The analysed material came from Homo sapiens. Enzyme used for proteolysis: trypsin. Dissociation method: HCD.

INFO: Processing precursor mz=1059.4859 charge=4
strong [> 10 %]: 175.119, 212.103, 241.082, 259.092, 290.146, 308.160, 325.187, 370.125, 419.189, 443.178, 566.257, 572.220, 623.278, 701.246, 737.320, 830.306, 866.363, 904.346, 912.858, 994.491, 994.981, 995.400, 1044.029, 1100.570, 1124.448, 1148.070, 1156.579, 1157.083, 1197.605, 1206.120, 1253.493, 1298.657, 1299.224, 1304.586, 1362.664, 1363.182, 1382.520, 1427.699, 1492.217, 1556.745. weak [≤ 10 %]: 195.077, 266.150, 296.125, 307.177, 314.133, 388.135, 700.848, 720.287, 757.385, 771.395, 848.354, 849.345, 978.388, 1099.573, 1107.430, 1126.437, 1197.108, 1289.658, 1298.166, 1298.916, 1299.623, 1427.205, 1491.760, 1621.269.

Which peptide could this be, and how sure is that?
NPLPNIDHELQELLIDRGEDVPSEEEEEEENGFEDR
Est. probability: 99%

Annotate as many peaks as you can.
175.119 y1, 290.146 y2, 419.189 y3, 566.257 y4, 623.278 y5, 737.320 y6, 866.363 y7, 995.400 y8, 1124.448 y9, 1253.493 y10, 912.858 y15++, 212.103 b2, 325.187 b3, 700.848 b12++, 757.385 b13++, 1156.579 b20++, 771.395 b20+++, 1206.120 b21++, 1298.166 b23++, 1427.205 b25++, 848.354 y7-H2O, 849.345 y7-NH3, 978.388 y8-NH3, 1107.430 y9-NH3, 904.346 y15-NH3++, 195.077 b2-NH3, 307.177 b3-H2O, 308.160 b3-NH3, 1148.070 b20-NH3++, 1197.108 b21-H2O++, 1197.605 b21-NH3++, 241.082 internal EE-H2O, 259.092 internal EE, 296.125 internal PSE-H2O, 314.133 internal PSE, 370.125 internal EEE-H2O, 388.135 internal EEE, 443.178 internal PSEE, 572.220 internal PSEEE, 1157.083 b20++ 13C, 1298.657 b23++ 13C, 1427.699 b25++ 13C

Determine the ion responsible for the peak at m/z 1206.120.
For m/z 1206.120, the assignment is b21++: the first 21 residues (NPLPNIDHELQELLIDRGEDV), charge 2+.

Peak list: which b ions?
b2, b3, b12, b13, b20, b21, b23 and b25.

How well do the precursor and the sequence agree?
m/z (calc) = 1059.4847; error = +1.1 ppm.

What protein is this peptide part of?
RNA-binding protein NOB1 (NOB1, Q9ULX3), residues 162 to 197.